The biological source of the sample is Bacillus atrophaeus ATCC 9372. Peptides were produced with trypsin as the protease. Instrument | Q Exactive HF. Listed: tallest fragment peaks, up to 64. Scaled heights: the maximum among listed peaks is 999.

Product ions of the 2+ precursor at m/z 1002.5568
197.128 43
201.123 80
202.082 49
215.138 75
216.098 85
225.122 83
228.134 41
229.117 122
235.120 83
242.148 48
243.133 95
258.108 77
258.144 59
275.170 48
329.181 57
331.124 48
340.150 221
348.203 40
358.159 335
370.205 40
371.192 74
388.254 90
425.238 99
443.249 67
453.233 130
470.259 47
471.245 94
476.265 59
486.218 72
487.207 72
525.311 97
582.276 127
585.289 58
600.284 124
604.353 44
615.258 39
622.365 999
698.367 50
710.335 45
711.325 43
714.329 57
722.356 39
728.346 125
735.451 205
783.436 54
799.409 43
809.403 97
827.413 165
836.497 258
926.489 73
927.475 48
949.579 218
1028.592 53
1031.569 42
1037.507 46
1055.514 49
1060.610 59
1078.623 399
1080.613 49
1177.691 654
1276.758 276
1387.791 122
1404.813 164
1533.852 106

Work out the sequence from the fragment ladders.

A precursor at m/z 1002.5568 with charge 2+ means a neutral mass of 2003.099 Da.

y ladder, read from the C-terminal end, beginning with water plus a proton (19.018):
y2 275.170: +256.152 = a gap that may be K + Q (this step gives no order)
y3 388.254: +113.084 = L/I
y4 525.311: +137.057 = H
y5 622.365: +97.054 = P
y6 735.451: +113.086 = L/I
y7 836.497: +101.046 = T
y8 949.579: +113.082 = L/I
y9 1078.623: +129.044 = E
y10 1177.691: +99.068 = V
y11 1276.758: +99.067 = V
y12 1404.813: +128.055 = Q
y13 1533.852: +129.039 = E
Whole peptide (MH+) minus the last y ion: 470.25 = an unresolved gap

For the b series, read from the N-terminus and start from a proton (1.007):
b2 243.133: +242.126 = a gap that may be E + L/I, or K + N (this step gives no order)
b3 358.159: +115.026 = D
b4 471.245: +113.086 = L/I
b5 600.284: +129.039 = E
b6 728.346: +128.062 = Q
b7 827.413: +99.067 = V
b8 926.489: +99.076 = V
b9 1055.514: +129.025 = E

Partial sequence: [242.126 Da]DLEQVVELTLPHL[256.152 Da]. L = Leu or Ile.

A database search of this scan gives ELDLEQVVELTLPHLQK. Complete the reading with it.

- EL: calculated 242.127, observed 242.126
- QK: calculated 256.154, observed 256.152
Total: 2003.094 Da calculated, 2003.099 Da from the precursor.

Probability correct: 99%
Assignments:
y2	275.170
y3	388.254
y4	525.311
y5	622.365
y6	735.451
y7	836.497
y8	949.579
y9	1078.623
y10	1177.691
y11	1276.758
y12	1404.813
y13	1533.852
b2	243.133
b3	358.159
b4	471.245
b5	600.284
b6	728.346
b7	827.413
b8	926.489
b9	1055.514
y2-NH3	258.144
y9-H2O	1060.610
y12-NH3	1387.791
b2-H2O	225.122
b3-H2O	340.150
b4-H2O	453.233
b5-H2O	582.276
b6-H2O	710.335
b6-NH3	711.325
b7-H2O	809.403
b9-H2O	1037.507
a2	215.138
a4	443.249
int(LD-CO)	201.123
int(QV)	228.134
int(LD)	229.117
int(PH)	235.120
int(LQ)	242.148
int(EQ)	258.108
int(LPH)	348.203
int(LEQ)	371.192
int(LEQV)	470.259
int(DLEQ)	486.218